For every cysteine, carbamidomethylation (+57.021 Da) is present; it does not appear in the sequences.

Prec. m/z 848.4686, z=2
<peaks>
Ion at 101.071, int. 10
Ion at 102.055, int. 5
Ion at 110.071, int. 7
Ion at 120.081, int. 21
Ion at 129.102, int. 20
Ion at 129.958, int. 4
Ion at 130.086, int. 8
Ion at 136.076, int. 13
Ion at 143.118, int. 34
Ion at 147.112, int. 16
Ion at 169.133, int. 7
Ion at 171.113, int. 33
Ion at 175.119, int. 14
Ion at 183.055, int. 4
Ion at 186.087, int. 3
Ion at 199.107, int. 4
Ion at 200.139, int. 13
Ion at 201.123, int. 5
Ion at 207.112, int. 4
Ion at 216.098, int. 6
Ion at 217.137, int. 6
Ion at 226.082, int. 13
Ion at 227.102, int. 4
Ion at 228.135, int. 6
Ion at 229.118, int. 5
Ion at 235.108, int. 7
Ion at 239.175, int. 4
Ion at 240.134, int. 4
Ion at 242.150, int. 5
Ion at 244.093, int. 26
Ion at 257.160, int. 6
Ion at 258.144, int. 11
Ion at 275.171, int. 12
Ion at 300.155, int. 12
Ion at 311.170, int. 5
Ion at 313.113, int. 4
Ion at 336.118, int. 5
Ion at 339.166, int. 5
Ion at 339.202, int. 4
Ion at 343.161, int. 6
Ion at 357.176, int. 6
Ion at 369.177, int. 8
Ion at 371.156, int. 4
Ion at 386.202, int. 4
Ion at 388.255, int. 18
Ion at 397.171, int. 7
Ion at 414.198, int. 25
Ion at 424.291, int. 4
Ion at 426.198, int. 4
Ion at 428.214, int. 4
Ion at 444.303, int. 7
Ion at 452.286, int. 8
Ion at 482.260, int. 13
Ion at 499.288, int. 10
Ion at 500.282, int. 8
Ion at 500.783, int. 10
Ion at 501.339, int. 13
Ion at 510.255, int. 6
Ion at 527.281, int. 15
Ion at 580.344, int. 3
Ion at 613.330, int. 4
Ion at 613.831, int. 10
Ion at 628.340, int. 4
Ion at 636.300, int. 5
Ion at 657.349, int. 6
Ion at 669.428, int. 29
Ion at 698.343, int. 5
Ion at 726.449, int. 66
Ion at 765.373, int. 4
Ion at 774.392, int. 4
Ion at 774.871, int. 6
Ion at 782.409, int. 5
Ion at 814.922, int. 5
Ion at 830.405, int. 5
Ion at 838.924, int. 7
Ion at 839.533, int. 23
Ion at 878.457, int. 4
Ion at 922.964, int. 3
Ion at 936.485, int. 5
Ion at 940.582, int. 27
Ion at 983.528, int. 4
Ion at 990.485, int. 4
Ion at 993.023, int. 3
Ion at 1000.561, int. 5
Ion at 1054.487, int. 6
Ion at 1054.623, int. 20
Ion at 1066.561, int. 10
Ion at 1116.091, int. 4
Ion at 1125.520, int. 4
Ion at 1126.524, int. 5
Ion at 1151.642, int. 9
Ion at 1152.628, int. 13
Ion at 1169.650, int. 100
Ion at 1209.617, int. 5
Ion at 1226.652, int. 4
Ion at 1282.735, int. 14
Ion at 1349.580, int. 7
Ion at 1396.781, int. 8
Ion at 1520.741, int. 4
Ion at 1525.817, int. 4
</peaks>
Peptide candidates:
- AVENIN(+0.98)NTLGPALLQK	firm, 98%
Formula: C74H126N20O25
Error: +1.4 ppm
Intensity explained: 67%
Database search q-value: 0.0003
From protein: Beta-enolase (ENO3, P13929)
Position in protein: 65-80
Protein's organism: Homo sapiens
Neutral mass: 1694.923 Da
Residues whose order the peaks leave open: A1-V2, P11-A12
Ions assigned: 101.071 imm(Q); 102.055 imm(E); 129.102 y1-H2O+; 130.086 y1-NH3+; 143.118 a2+; 147.112 y1+; 171.113 b2+; 200.139 NI-CO internal; 201.123 VE-CO internal; 216.098 NT internal; 226.082 EN-H2O internal; 228.135 NI internal; 229.118 VE internal; 242.150 LQ internal; 244.093 EN internal; 257.160 y2-H2O+; 258.144 y2-NH3+; 275.171 y2+; 300.155 b3+; 339.166 ENI-H2O internal; 339.202 LGPA internal; 343.161 VEN internal; 357.176 ENI internal; 386.202 a4+; 388.255 y3+; 397.171 b4-NH3+; 414.198 b4+; 499.288 a5+; 501.339 y4+; 510.255 b5-NH3+; 527.281 b5+; 669.428 y6+; 726.449 y7+; 839.533 y8+; 940.582 y9+; 1054.623 y10+; 1151.642 y11-H2O+; 1152.628 y11-NH3+; 1169.650 y11+; 1282.735 y12+; 1396.781 y13+; 1525.817 y14+

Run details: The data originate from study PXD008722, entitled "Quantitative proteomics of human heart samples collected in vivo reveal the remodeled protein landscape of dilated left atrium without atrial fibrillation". Sample organism: Homo sapiens. Conditions of this sample: material: right atrium biopsy; clinical group: mitral valve regurgitation; fraction: 4. Digestion: trypsin. Instrument used: Q Exactive. Fragmentation used: HCD.